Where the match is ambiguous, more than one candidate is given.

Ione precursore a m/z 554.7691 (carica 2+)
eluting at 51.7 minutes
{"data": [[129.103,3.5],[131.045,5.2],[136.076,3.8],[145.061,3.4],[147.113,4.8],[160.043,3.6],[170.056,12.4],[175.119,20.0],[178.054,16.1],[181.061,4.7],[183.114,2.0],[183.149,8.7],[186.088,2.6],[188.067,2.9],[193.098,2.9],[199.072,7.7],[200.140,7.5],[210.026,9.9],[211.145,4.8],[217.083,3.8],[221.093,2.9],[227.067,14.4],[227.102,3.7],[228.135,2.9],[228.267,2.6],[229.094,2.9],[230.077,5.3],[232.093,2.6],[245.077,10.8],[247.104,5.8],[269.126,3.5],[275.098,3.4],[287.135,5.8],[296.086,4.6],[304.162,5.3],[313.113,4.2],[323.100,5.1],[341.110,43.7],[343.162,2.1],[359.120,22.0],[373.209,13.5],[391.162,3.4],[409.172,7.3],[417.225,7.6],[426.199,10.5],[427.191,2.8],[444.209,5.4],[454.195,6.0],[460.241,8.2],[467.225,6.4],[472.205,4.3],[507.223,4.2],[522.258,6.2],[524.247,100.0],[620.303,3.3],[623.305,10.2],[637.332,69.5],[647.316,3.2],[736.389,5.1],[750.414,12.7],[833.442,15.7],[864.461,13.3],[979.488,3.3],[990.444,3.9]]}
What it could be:
1. EDNLIGYER	99%
Modified residues: none
Molecular formula: C47H73N13O18
Precursor error: +3.6 ppm
Explained intensity: 63%
Bonds covered: 8 of 8
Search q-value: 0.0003
Source protein: Venom dipeptidyl peptidase 4 (DBV15_05223, A0A4S2KLZ2)
Precursor neutral mass: 1107.524 Da
Explained peaks: 136.076 -> imm Y | 175.119 -> y1 | 193.098 -> GY-CO internal | 200.140 -> NL-CO internal | 217.083 -> a2 | 221.093 -> GY internal | 227.067 -> b2-H2O | 228.135 -> NL internal | 230.077 -> DN internal | 245.077 -> b2 | 287.135 -> y2-NH3 | 304.162 -> y2 | 341.110 -> b3-H2O | 343.162 -> DNL internal | 359.120 -> b3 | 444.209 -> a4 | 454.195 -> b4-H2O | 467.225 -> y3 | 472.205 -> b4 | 507.223 -> y4-NH3 | 524.247 -> y4 | 620.303 -> y5-NH3 | 637.332 -> y5 | 750.414 -> y6 | 864.461 -> y7 | 979.488 -> y8

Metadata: The sample analysed here came from Temnothorax nylanderi. Cleavage enzyme: trypsin. MS2 spectra: HCD, acquired on Q Exactive HF.